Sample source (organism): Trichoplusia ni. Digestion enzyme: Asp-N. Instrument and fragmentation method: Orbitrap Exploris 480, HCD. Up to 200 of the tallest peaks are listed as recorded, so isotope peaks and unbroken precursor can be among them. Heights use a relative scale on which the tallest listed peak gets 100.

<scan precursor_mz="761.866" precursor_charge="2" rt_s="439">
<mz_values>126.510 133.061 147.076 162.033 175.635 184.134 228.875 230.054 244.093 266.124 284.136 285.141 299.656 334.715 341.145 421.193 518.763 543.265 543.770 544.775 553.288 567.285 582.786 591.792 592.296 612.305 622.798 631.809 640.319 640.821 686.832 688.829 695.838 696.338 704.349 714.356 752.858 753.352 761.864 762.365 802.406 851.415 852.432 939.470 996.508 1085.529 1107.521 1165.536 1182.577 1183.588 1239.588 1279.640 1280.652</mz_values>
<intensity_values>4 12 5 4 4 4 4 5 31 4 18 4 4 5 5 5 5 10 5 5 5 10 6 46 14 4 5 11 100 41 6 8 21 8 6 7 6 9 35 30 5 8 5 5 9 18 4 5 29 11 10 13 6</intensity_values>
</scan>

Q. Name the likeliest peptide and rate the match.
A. DQPPPHHRHHHQ
P(correct): 99%
Lower-ranked matches: none

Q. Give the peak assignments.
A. y1 = 147.08, y2 = 284.14, y3 = 421.19, y5 = 714.36, y6 = 851.42, y8 = 1085.53, y8^2 = 543.27, y9 = 1182.58, y9^2 = 591.79, y10 = 1279.64, y10^2 = 640.32, y11^2 = 704.35, b2 = 244.09, b3 = 341.15, b10 = 1239.59, b11^2 = 688.83, y2-H2O = 266.12, y10-NH3^2 = 631.81, y11-NH3^2 = 695.84, parent-H2O^2 = 752.86, parent-NH3^2 = 753.35, parent^2 = 761.86, y2 isotope = 285.14, y8^2 isotope = 543.77, y9^2 isotope = 592.30, y10^2 isotope = 640.82, y11-NH3^2 isotope = 696.34, parent^2 isotope = 762.37, y9 isotope = 1183.59, y10 isotope = 1280.65